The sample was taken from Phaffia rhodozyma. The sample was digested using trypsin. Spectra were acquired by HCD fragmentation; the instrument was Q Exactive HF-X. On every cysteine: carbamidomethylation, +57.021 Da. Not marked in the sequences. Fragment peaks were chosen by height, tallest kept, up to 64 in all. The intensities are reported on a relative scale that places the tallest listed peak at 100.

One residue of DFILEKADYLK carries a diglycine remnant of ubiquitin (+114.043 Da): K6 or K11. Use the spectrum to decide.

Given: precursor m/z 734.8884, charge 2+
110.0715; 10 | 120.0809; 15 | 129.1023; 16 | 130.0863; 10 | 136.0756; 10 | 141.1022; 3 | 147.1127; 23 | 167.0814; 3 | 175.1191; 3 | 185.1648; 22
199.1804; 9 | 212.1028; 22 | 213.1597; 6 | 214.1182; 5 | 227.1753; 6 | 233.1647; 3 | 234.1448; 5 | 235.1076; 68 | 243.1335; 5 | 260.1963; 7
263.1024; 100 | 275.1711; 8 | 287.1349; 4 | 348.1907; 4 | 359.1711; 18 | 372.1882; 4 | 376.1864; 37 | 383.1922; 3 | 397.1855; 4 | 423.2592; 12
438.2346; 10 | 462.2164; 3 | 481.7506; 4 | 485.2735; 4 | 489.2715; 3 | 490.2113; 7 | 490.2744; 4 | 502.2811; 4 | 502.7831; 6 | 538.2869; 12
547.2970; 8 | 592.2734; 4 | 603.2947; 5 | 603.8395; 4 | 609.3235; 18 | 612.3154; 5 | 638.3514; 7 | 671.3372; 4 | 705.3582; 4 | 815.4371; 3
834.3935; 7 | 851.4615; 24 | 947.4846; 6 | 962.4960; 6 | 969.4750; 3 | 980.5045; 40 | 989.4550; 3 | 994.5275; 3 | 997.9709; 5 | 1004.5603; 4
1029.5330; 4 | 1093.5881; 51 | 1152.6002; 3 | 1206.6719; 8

K6 carries the modification: DFILEK[GG]ADYLK. y1 at 147.1127, y3 at 423.2592 and y5 at 609.3235 will fit K6 but will not fit K11.

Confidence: near certain, 99%
Peak labels: 120.0809 = imm(F); 129.1023 = y1-H2O; 130.0863 = y1-NH3; 136.0756 = imm(Y); 147.1127 = y1; 199.1804 = internal IL-CO; 227.1753 = internal IL; 235.1076 = a2; 243.1335 = internal LE; 260.1963 = y2; 263.1024 = b2; 348.1907 = a3; 372.1882 = internal EK[GG]; 376.1864 = b3; 423.2592 = y3; 481.7506 = y7-H2O 2+; 485.2735 = internal LEK[GG]; 489.2715 = b4; 538.2869 = y4; 547.2970 = y8 2+; 592.2734 = internal K[GG]ADY; 603.8395 = y9 2+; 609.3235 = y5; 851.4615 = y6; 962.4960 = y7-H2O; 980.5045 = y7; 1093.5881 = y8; 1206.6719 = y9